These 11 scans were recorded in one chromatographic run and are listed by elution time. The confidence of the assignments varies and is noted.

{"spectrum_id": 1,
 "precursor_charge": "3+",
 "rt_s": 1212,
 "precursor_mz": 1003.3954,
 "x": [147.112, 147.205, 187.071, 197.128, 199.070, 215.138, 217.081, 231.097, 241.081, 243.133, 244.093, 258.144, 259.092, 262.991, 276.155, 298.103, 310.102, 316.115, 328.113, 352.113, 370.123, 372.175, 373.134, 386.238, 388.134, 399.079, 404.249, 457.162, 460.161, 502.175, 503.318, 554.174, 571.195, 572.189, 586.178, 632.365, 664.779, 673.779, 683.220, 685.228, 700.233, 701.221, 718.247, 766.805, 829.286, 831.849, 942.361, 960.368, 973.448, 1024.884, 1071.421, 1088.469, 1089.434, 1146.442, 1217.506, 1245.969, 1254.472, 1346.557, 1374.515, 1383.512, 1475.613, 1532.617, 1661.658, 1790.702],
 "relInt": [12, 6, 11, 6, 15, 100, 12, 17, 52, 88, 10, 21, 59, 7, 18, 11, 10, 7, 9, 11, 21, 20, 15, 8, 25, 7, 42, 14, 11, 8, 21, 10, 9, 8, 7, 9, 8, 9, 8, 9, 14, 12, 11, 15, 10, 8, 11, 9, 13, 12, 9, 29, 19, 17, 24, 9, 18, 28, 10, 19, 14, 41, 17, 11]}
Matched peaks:
mz,ion
147.112,y1
276.155,y2
404.249,y3
503.318,y4
632.365,y5
973.448,y8
1088.469,y9
1217.506,y10
1346.557,y11
673.779,y11^2
1475.613,y12
1532.617,y13
766.805,y13^2
1661.658,y14
1790.702,y15
1024.884,y17^2
1146.442,y19^2
1254.472,y21^2
1383.512,y23^2
243.133,b2
372.175,b3
960.368,b8
1089.434,b9
258.144,y2-H2O
386.238,y3-H2O
664.779,y11-H2O^2
1245.969,y21-NH3^2
1374.515,y23-H2O^2
942.361,b8-H2O
1071.421,b9-H2O
215.138,a2
187.071,internal EG
199.070,internal ES-H2O
217.081,internal ES
231.097,internal EE-CO
241.081,internal EE-H2O
244.093,internal EN
259.092,internal EE
298.103,internal EEG-H2O
316.115,internal EEG
370.123,internal EEE-H2O
373.134,internal ENE
388.134,internal EEE
502.175,internal ENEE
Candidate sequences:
1) IEEESENEEEEEGEEEDD[Dehydrated]DEEVKEK [very low, 35%]
2) IEEESENEEEEEGEEEDDD[Dehydrated]EEVKEK [very low, 35%]
3) IEEESENEEEEEGEEEDDDE[Dehydrated]EVKEK [very low, 10%]

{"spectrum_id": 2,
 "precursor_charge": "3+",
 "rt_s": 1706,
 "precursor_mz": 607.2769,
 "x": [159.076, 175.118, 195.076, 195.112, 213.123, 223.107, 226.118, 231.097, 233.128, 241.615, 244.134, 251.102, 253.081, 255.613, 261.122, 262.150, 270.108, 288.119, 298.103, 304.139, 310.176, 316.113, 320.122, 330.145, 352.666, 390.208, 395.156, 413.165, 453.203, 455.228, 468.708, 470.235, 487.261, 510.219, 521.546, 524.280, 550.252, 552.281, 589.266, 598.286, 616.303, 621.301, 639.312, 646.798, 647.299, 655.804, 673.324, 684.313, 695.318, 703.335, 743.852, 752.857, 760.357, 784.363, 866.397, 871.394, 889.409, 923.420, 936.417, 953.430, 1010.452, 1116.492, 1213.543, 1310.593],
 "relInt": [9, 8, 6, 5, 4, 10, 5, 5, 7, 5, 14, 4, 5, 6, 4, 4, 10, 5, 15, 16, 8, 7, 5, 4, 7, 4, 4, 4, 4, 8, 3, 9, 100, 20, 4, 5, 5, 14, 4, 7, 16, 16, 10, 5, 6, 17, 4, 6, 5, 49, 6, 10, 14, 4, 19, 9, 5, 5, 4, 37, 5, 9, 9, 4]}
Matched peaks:
mz,ion
175.118,y1
262.150,y2
390.208,y3
487.261,y4
244.134,y4^2
616.303,y5
703.335,y6
866.397,y7
953.430,y8
1116.492,y9
1213.543,y10
1310.593,y11
655.804,y11^2
752.857,y13^2
316.113,b2
413.165,b3
510.219,b4
470.235,y4-NH3
468.708,y8-NH3^2
646.798,y11-H2O^2
695.318,y12-H2O^2
743.852,y13-H2O^2
298.103,b2-H2O
395.156,b3-H2O
589.266,b5-H2O
159.076,a1
288.119,a2
195.112,internal PP
223.107,internal YS-CO
226.118,internal PQ
233.128,internal PY-CO
251.102,internal YS
261.122,internal PY
455.228,internal PPPY
552.281,internal PPPPY
639.312,internal PPPPYS
647.299,y11-H2O^2 iso1
Candidate sequences:
1) [Carbamidomethyl]-EEPPPPYSYSEPQSR [very low, 35%]
2) EE[Carbamidomethyl]PPPPYSYSEPQSR [very low, 25%]
3) E[Carbamidomethyl]EPPPPYSYSEPQSR [very low, 20%]

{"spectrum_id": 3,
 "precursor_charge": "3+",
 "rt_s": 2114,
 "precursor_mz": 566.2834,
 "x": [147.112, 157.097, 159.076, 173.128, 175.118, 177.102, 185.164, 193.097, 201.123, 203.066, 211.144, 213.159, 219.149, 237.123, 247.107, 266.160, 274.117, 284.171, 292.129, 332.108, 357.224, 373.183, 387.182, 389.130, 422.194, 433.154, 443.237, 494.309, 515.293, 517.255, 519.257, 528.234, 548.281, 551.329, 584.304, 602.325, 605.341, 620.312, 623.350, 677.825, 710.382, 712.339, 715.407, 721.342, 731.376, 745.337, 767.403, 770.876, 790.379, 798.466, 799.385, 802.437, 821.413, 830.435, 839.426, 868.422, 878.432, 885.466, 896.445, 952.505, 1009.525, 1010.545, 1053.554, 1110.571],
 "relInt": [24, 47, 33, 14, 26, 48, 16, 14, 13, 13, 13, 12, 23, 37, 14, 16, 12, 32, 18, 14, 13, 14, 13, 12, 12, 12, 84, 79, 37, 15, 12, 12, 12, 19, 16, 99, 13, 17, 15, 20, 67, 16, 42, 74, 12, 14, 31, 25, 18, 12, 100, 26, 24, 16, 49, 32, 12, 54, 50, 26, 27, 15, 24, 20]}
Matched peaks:
mz,ion
147.112,y1
284.171,y2
494.309,y4
623.350,y5
710.382,y6
839.426,y7
952.505,y8
1053.554,y9
620.312,y10^2
677.825,y11^2
721.342,y12^2
770.876,y13^2
799.385,y14^2
157.097,b2
745.337,b7
266.160,y2-H2O
605.341,y5-H2O
821.413,y7-H2O
712.339,y12-H2O^2
790.379,y14-H2O^2
389.130,internal SDE[Carbamidomethyl]
Candidate sequences:
1) VGVSDE[Carbamidomethyl]TLESEPLHK [low, 55%]
2) VGVSDETLE[Carbamidomethyl]SEPLHK [very low, 15%]

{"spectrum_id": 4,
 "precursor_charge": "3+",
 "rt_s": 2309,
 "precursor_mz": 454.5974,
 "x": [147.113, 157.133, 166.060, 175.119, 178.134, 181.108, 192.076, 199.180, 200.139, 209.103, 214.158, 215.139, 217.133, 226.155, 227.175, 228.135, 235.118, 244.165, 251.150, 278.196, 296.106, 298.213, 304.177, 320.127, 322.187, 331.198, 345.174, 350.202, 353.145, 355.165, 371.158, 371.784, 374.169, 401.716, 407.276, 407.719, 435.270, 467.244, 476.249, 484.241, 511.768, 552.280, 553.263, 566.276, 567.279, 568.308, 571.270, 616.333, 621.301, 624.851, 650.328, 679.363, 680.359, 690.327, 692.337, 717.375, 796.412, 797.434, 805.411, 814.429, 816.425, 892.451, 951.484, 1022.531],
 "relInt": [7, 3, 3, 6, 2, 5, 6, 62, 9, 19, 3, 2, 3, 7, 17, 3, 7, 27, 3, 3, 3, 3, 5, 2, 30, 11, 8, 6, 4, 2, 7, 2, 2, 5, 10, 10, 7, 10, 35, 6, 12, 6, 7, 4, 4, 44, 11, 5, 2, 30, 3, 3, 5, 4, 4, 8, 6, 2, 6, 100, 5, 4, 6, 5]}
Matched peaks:
mz,ion
147.113,y1
244.165,y2
331.198,y3
616.333,y5
717.375,y6
814.429,y7
407.719,y7^2
951.484,y8
476.249,y8^2
1022.531,y9
511.768,y9^2
568.308,y10^2
624.851,y11^2
227.175,b2
226.155,y2-H2O
796.412,y7-H2O
467.244,y8-H2O^2
199.180,a2
181.108,internal AH-CO
209.103,internal AH
235.118,internal HP
298.213,internal LLA
322.187,internal LAH
353.145,internal PTD[Carbamidomethyl]-H2O
371.158,internal PTD[Carbamidomethyl]
435.270,internal LLAH
484.241,internal PTD[Carbamidomethyl]I
571.270,internal PTD[Carbamidomethyl]IS
Candidate sequences:
1) LLLAHPTD[Carbamidomethyl]ISPK [moderate, 75%]

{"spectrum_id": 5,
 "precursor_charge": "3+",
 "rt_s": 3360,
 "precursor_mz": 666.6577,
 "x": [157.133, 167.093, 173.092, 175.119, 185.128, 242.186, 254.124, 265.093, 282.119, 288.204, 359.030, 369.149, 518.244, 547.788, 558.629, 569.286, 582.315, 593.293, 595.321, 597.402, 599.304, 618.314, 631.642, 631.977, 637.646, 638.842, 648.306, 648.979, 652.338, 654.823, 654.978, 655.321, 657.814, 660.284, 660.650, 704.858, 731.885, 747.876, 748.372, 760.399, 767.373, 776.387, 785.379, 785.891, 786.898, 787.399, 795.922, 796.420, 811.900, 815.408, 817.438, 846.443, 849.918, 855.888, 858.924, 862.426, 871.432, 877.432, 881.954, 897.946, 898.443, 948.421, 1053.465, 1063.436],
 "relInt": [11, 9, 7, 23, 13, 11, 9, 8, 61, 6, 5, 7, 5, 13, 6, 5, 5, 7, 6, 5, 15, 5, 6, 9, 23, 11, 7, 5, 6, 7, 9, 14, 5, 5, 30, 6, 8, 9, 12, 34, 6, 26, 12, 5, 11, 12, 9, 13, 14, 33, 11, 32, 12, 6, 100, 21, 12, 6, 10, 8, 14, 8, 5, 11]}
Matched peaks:
mz,ion
175.119,y1
288.204,y2
652.338,y5
599.304,y9^2
786.898,y12^2
815.408,y13^2
858.924,y14^2
637.646,y15^3
282.119,b2
369.149,b3
855.888,b14^2
648.306,y10-NH3^2
704.858,y11-NH3^2
849.918,y14-H2O^2
254.124,a2
660.650,precursor-H2O^3
787.399,y12^2 iso1
Candidate sequences:
1) SH[Carbamidomethyl]SGFLDRQNFYNSLR [very low, 35%]

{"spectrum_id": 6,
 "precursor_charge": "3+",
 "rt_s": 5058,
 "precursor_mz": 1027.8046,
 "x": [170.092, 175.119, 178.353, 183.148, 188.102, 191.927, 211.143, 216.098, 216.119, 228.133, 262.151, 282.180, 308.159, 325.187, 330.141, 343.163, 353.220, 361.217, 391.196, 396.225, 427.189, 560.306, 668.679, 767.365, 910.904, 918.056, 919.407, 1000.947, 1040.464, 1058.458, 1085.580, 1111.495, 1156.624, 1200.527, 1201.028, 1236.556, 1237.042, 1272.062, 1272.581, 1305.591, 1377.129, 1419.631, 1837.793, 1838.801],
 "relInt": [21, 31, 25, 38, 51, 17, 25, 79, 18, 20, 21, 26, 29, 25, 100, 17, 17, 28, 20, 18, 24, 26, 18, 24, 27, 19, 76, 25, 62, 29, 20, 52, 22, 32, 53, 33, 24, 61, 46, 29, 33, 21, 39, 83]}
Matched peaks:
mz,ion
175.119,y1
262.151,y2
361.217,y3
767.365,y7
1040.464,y10
1111.495,y11
1305.591,y13
1419.631,y14
1837.793,y18
919.407,y18^2
1000.947,y19^2
1200.527,y23^2
216.098,b2
330.141,b3
427.189,b4
910.904,y18-NH3^2
188.102,a2
183.148,internal PI-CO
211.143,internal PI
228.133,internal IN
282.180,internal PIA
325.187,internal NPI
343.163,internal DIN
353.220,internal PIAA
391.196,internal INY
396.225,internal ANPI
1201.028,y23^2 iso1
1838.801,y18 iso1
Candidate sequences:
1) [Carbamidomethyl]-SANPIAAGDINYPTGYNGHAGSEFGSDVSR [low, 40%]

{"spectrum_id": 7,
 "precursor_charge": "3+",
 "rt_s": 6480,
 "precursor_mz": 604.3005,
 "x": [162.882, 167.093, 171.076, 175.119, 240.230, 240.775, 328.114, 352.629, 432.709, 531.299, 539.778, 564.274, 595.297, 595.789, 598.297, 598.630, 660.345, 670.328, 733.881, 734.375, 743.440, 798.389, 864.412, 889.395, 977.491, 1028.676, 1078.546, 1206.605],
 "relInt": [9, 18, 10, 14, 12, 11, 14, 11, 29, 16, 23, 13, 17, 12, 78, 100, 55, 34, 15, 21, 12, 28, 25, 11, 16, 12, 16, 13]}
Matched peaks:
mz,ion
175.119,y1
670.328,y5
864.412,y6
432.709,y6^2
977.491,y7
1078.546,y8
539.778,y8^2
1206.605,y9
660.345,y10^2
733.881,y11^2
798.389,y12^2
595.297,y9-NH3^2
328.114,b3-NH3
598.297,precursor-H2O^3
598.630,precursor-NH3^3
Candidate sequences:
1) QSEFLQTLH[Carbamidomethyl]FNSFR [high, 90%]

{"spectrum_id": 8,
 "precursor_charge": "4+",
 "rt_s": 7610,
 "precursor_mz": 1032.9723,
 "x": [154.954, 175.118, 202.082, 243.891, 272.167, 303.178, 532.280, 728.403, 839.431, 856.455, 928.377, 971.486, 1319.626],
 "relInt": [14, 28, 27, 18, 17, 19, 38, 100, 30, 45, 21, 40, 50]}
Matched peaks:
mz,ion
175.118,y1
303.178,y2
532.280,y4
728.403,y6
856.455,y7
971.486,y8
1319.626,y11
839.431,y7-NH3
202.082,internal SN
Candidate sequences:
1) NQDNQFC[Carbamidomethyl]LLGGFSVSGHGTSNNSSSNVSNFDQPVTQQR picked at isotope +1 [low, 55%]

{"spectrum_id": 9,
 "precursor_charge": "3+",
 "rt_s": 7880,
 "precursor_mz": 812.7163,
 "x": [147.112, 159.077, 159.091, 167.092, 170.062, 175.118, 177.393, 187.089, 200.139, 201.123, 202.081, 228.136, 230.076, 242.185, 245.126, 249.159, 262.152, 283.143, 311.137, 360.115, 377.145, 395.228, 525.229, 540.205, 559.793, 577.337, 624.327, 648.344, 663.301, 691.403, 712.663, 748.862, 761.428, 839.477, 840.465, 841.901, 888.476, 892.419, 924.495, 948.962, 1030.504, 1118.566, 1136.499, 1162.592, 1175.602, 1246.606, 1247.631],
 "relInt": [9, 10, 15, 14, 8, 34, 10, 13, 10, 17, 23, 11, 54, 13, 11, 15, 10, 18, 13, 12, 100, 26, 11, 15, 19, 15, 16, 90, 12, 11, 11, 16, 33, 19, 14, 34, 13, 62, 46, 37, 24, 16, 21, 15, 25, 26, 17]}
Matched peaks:
mz,ion
175.118,y1
262.152,y2
648.344,y6
761.428,y7
924.495,y8
1118.566,y9
559.793,y9^2
1175.602,y10
748.862,y13^2
841.901,y15^2
892.419,y16^2
948.962,y17^2
1030.504,y18^2
230.076,b2
377.145,b3
540.205,b4
245.126,y2-NH3
360.115,b3-NH3
202.081,a2
159.077,internal TG
283.143,internal FY-CO
311.137,internal FY
Candidate sequences:
1) NDFYITGESYAGH[Carbamidomethyl]YIPAFASR [high, 85%]

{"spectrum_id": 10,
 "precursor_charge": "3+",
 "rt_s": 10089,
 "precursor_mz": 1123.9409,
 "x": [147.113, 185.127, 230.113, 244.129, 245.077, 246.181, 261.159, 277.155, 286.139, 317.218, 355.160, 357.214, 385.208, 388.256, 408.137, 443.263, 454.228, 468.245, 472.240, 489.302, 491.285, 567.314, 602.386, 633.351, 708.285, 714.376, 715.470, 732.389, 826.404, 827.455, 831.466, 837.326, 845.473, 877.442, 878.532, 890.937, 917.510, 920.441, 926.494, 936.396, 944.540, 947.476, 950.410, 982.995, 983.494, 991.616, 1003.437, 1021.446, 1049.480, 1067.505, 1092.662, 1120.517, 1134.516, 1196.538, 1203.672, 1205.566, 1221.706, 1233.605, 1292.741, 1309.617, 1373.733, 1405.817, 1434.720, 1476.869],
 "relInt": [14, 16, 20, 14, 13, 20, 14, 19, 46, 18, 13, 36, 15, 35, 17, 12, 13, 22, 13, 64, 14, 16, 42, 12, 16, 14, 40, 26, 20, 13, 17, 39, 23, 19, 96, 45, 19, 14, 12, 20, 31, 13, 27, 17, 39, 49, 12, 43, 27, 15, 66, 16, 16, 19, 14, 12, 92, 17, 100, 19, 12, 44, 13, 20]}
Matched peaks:
mz,ion
147.113,y1
246.181,y2
317.218,y3
388.256,y4
489.302,y5
602.386,y6
715.470,y7
878.532,y8
991.616,y9
1092.662,y10
1221.706,y11
1292.741,y12
1405.817,y13
1476.869,y14
917.510,y17^2
286.139,b3
385.208,b4
472.240,b5
732.389,b7
845.473,b8
944.540,b9
1373.733,b13
826.404,b15^2
890.937,b16^2
947.476,b17^2
982.995,b18^2
454.228,b5-H2O
567.314,b6-H2O
714.376,b7-H2O
827.455,b8-H2O
357.214,a4
185.127,internal LA
244.129,internal KD
245.077,internal DE
261.159,internal IF
277.155,internal IY
408.137,internal DEY
491.285,internal TIYI
983.494,b18^2 iso1
Candidate sequences:
1) LGDVSIFLVGKDEYDELALAETIYIITAAVK [very high, 99%]

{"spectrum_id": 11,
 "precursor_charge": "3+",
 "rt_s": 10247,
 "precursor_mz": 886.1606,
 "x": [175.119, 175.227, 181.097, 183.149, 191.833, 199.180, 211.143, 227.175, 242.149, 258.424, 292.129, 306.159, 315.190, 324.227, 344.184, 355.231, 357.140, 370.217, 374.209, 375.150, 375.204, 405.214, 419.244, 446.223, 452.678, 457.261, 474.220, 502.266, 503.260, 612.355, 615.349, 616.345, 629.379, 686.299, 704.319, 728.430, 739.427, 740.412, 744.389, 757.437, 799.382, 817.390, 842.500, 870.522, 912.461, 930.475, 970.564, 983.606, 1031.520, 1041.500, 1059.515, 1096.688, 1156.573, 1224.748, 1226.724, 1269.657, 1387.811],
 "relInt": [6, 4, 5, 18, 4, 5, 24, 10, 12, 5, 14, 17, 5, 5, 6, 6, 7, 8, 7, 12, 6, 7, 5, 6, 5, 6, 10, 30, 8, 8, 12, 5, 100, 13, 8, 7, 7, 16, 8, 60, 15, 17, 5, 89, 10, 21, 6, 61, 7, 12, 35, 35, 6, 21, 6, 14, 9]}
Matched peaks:
mz,ion
175.119,y1
306.159,y2
419.244,y3
629.379,y5
315.190,y5^2
757.437,y6
870.522,y7
983.606,y8
1096.688,y9
1224.748,y10
1387.811,y11
375.150,b4
474.220,b5
817.390,b8
930.475,b9
1059.515,b10
1156.573,b11
1269.657,b12
612.355,y5-NH3
740.412,y6-NH3
357.140,b4-H2O
686.299,b7-H2O
799.382,b8-H2O
912.461,b9-H2O
1041.500,b10-H2O
446.223,a5
1031.520,a10
183.149,internal PL-CO
199.180,internal LL-CO
211.143,internal PL
227.175,internal LL
242.149,internal QL
292.129,internal YQ
324.227,internal PLI
355.231,internal QLL
374.209,internal PLY
405.214,internal LYQ
502.266,internal PLYQ
615.349,internal PLYQL
728.430,internal PLYQLL
Candidate sequences:
1) TGSEVTELLEPLYQLLLQPLIMR [very high, 99%]

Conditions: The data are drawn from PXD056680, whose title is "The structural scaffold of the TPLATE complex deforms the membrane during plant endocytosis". Sample source (organism): Arabidopsis thaliana. Purified TPLATE complex crosslinked with DSSO in solution, reduced, alkylated, Trypsin/LysC digested; nanoLC on 50 cm μPAC C18 column, Orbitrap Fusion Lumos data-dependent acquisition with stepped HCD. The protease here was trypsin.